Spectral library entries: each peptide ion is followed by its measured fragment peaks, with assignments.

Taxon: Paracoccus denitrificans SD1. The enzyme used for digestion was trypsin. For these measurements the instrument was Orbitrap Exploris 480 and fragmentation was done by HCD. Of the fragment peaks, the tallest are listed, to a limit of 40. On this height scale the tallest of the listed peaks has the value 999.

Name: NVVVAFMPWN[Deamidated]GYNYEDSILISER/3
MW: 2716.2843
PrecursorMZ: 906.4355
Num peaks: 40
199.144 119 int VV
214.118 841 b2
246.091 195
256.144 310 int PW-CO
270.181 121 int VVA
284.139 361 int PW
313.187 999 b3
318.181 170 int VAF
359.175 229
384.222 140
391.194 931 y3
399.166 117 int PWN[Deamidated]
412.255 353 b4
483.292 420 b5
504.277 551 y4
531.292 206
613.333 127 b6-NH3
617.364 952 y5
630.361 430 b6
730.448 227 y6
733.296 195 int PWN[Deamidated]GYN
744.370 160 b7-NH3
761.403 256 b7
817.479 570 y7
930.431 228 y15++
932.505 736 y8
970.444 240 y16-NH3++
978.953 883 y16++
1044.477 154 y17++
1061.549 748 y9
1140.415 134
1142.653 152
1224.610 474 y10
1338.653 318 y11
1341.748 236
1501.714 138 y12
1558.731 254 y13
1656.747 124 b14
1673.766 629 y14
1956.883 194 y16
How sure: 0.98